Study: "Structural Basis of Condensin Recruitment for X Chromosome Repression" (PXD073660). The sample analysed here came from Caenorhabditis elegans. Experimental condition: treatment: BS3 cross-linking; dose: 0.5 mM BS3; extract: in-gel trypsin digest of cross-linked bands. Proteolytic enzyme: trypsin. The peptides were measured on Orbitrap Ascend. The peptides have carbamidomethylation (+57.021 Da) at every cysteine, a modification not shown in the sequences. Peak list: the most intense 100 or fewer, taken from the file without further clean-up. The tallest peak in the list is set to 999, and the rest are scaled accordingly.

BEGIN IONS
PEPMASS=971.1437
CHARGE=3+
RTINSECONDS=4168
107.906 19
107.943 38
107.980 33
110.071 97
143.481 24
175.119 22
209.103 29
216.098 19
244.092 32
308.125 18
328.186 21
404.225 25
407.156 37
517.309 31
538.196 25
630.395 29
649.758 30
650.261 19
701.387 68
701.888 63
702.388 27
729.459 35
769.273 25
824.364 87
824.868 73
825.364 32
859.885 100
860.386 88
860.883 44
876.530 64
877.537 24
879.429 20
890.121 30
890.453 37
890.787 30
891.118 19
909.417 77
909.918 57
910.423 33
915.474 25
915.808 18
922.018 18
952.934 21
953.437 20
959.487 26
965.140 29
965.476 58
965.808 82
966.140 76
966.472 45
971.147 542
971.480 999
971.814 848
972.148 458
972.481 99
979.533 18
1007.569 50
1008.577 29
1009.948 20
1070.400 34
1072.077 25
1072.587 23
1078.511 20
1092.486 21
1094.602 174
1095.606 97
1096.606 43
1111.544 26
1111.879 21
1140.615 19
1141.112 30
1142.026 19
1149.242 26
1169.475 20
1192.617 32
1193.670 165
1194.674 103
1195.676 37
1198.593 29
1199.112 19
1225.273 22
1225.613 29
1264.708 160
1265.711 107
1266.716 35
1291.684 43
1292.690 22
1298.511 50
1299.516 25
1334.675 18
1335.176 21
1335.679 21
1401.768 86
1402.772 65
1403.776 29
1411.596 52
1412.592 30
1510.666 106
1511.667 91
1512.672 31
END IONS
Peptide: NESGEDHSVDVELVHAVSMFVILTQR [99%]
Mods: none | Chemical formula: C125H199N35O43S | Theoretical neutral mass: 2910.4182 Da | Mass error: -3.1 ppm | Matched intensity: 89% | Cleavages seen: 18 of 25 | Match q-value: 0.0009 | From protein: Condensin complex subunit 1 (dpy-28, Q9U2M1) | Residues: 135-160 | Taxon: Caenorhabditis elegans | Observed mass: 2910.409 Da | Order taken from the database: N1-E2, S3-D6, S8-D10, T24-Q25
Peaks accounted for: [(110.071, "imm. H"), (175.119, "y1+"), (209.103, "internal-HA"), (216.098, "a2+"), (244.092, "b2+"), (404.225, "y3+"), (517.309, "y4+"), (630.395, "y5+"), (649.758, "b12++"), (650.261, "b12++ M+1"), (701.387, "y12++"), (701.888, "y12++ M+1"), (702.388, "y12++ M+2"), (729.459, "y6+"), (769.273, "b7+"), (824.364, "b15++"), (824.868, "b15++ M+1"), (825.364, "b15++ M+2"), (859.885, "b16++"), (860.386, "b16++ M+1"), (860.883, "b16++ M+2"), (876.530, "y7+"), (877.537, "y7+ M+1"), (890.121, "y24+++"), (890.453, "y24+++ M+1"), (890.787, "y24+++ M+2"), (891.118, "y24+++ M+3"), (909.417, "b17++"), (909.918, "b17++ M+1"), (910.423, "b17++ M+2"), (952.934, "b18++"), (953.437, "b18++ M+1"), (965.140, "parent-H2O+++"), (965.476, "parent-NH3+++"), (965.808, "parent-NH3+++ M+1"), (966.140, "parent-NH3+++ M+2"), (966.472, "parent-NH3+++ M+3"), (971.147, "parent+++"), (971.480, "parent+++ M+1"), (971.814, "parent+++ M+2"), (972.148, "parent+++ M+3"), (1007.569, "y8+"), (1008.577, "y8+ M+1"), (1070.400, "b10+"), (1072.077, "y19++"), (1072.587, "y19++ M+1"), (1094.602, "y9+"), (1095.606, "y9+ M+1"), (1096.606, "y9+ M+2"), (1140.615, "y20++"), (1141.112, "y20++ M+1"), (1169.475, "b11+"), (1193.670, "y10+"), (1194.674, "y10+ M+1"), (1195.676, "y10+ M+2"), (1264.708, "y11+"), (1265.711, "y11+ M+1"), (1266.716, "y11+ M+2"), (1298.511, "b12+"), (1299.516, "b12+ M+1"), (1334.675, "y24++"), (1335.176, "y24++ M+1"), (1335.679, "y24++ M+2"), (1401.768, "y12+"), (1402.772, "y12+ M+1"), (1403.776, "y12+ M+2"), (1411.596, "b13+"), (1412.592, "b13+ M+1"), (1510.666, "b14+"), (1511.667, "b14+ M+1"), (1512.672, "b14+ M+2")]